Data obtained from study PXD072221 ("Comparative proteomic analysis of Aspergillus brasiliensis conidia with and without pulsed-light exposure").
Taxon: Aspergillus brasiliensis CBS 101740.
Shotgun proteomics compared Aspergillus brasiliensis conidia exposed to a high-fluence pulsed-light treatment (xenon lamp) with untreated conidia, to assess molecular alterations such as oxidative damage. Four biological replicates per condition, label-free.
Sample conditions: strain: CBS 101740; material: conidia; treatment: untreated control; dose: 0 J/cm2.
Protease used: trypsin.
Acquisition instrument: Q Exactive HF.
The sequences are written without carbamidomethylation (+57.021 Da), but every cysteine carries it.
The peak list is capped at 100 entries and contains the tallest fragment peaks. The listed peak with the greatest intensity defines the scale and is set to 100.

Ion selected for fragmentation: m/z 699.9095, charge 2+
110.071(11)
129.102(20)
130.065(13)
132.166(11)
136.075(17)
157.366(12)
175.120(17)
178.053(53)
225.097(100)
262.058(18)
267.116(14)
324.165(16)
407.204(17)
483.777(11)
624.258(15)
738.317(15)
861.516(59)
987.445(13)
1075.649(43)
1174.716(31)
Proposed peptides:
1) SHVTLPVIYTIR | 0.90
PTMs: none | Error: +1.0 ppm | Cleavages seen: 4 of 11 | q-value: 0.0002 | Protein's organism: Aspergillus brasiliensis | Precursor neutral mass: 1397.804 Da | Residues the ladder does not order: S1-H2, T4-L5, P6-I11
Ion assignments: 110.071 [imm H] | 136.075 [imm Y] | 175.120 [y1] | 225.097 [b2] | 324.165 [b3] | 407.204 [b4-H2O] | 861.516 [y7] | 1075.649 [y9] | 1174.716 [y10]